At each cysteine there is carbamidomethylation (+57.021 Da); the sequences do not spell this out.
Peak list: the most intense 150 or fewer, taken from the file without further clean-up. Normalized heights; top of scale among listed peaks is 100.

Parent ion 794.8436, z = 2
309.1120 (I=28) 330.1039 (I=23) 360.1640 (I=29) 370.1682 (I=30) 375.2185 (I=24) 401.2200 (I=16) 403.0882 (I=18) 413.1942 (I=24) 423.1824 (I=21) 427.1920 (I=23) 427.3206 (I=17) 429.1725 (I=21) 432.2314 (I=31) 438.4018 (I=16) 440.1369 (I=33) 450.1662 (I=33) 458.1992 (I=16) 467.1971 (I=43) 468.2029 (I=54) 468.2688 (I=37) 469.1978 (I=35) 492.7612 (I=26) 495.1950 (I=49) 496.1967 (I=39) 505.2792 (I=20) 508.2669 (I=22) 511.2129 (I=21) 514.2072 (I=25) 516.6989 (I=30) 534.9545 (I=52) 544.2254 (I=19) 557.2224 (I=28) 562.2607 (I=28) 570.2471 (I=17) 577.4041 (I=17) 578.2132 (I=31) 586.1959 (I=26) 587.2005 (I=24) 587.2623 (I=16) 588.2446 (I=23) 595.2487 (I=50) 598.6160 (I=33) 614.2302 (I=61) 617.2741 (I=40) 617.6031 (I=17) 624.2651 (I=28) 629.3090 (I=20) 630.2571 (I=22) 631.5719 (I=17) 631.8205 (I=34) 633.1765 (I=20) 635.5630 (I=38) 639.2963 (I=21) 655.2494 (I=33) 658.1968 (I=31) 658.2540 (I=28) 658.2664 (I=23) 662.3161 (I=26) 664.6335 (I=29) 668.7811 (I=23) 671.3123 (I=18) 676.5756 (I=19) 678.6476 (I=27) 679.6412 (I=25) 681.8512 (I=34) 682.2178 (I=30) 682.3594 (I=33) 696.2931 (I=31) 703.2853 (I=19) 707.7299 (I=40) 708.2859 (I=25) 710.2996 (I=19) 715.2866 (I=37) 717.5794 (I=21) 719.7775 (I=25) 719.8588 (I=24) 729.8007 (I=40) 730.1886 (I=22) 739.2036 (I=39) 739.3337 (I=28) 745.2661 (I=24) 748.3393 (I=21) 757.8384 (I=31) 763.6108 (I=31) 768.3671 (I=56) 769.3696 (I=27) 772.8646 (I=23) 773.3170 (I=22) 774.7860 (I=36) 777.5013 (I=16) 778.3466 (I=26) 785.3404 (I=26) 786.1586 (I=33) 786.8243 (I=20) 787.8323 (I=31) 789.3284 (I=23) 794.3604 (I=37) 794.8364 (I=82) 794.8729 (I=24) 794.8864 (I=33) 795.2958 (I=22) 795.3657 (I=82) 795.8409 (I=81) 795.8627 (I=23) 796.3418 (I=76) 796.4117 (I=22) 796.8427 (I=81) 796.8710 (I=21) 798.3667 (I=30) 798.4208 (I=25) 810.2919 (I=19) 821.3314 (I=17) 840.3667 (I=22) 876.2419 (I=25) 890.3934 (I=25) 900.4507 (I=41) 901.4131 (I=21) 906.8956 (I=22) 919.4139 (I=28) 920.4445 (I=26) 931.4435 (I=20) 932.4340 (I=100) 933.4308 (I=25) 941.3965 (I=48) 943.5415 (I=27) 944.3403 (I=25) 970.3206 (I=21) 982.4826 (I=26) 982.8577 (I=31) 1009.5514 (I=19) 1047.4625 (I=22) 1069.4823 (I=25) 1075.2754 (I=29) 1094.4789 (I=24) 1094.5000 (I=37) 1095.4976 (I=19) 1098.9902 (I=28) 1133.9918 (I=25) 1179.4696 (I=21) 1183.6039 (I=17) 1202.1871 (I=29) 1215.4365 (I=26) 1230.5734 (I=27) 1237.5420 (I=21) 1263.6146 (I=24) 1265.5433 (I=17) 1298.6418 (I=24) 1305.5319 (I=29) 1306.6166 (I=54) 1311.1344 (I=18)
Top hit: GD[-18.0106]GPWYYYETIDK
Probability: 35%
Neutral mass: 1587.673 Da
Fragment annotation:
y6+ 768.3671
b5+ 495.1950
a5+ 467.1971
y8+ 1094.5000
y12-NH3++ 757.8384
b4+ 309.1120
y6+ iso1 769.3696
y3+ 375.2185
b6+ 658.2664
y7+ 931.4435
y8+ iso1 1095.4976
b7+ 821.3314

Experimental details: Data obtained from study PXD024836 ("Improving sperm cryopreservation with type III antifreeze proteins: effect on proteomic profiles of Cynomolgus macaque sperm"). Experimental condition: organism: Macaca fascicularis; material: sperm. Protein digestion was performed with trypsin. These spectra were measured on timsTOF Pro.